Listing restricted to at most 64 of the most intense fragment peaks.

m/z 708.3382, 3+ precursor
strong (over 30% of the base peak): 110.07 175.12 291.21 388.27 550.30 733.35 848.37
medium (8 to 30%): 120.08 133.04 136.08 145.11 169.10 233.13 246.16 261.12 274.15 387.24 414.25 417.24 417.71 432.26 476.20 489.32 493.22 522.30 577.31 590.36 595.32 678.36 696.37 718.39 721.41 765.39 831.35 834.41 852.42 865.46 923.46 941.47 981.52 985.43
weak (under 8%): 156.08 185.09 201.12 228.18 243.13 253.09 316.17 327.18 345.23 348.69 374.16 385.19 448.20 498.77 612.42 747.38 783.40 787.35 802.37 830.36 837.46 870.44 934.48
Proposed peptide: [iTRAQ4plex]-ELYPAFC[Carbamidomethyl]IHN[Deamidated]GGSDLER (very high)
Chemical formula: C90[13C]3H139N24[15N]O30S
Precursor mass error: +0.8 ppm
Intensity explained: 58%
Backbone bonds with an ion: 10 of 16
Stretches of unproven order: P4-A5, C7-I8, G11-D14, L15-E16
Peak assignments:
| m/z | ion |
|---|---|
| 733.35 | y7 |
| 550.30 | b3 |
| 848.37 | y8 |
| 110.07 | immonium H |
| 175.12 | y1 |
| 417.24 | y3 |
| 387.24 | b2 |
| 718.39 | b5 |
| 233.13 | internal YP-CO |
| 120.08 | immonium F |
| 136.08 | immonium Y |
| 985.43 | y9 |
| 261.12 | internal YP |
| 274.15 | b1 |
| 145.11 | whole tag |
| 522.30 | a3 |
| 133.04 | immonium C(cam) |
| 246.16 | a1 |
| 493.22 | y9++ |
| 476.20 | internal PAFC[Carbamidomethyl] |
| 169.10 | internal PA |
| 865.46 | b6 |
| 831.35 | y8-NH3 |
| 316.17 | internal PAF |
| 253.09 | internal HN[Deamidated] |
| 830.36 | y8-H2O |
| 787.35 | y14++ |
| 837.46 | a6 |
| 243.13 | internal LE |

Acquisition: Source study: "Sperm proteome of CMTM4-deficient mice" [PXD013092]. This sample is of Mus musculus origin. Peptides were produced with trypsin as the protease. The mass spectrometer used for acquisition was Q Exactive.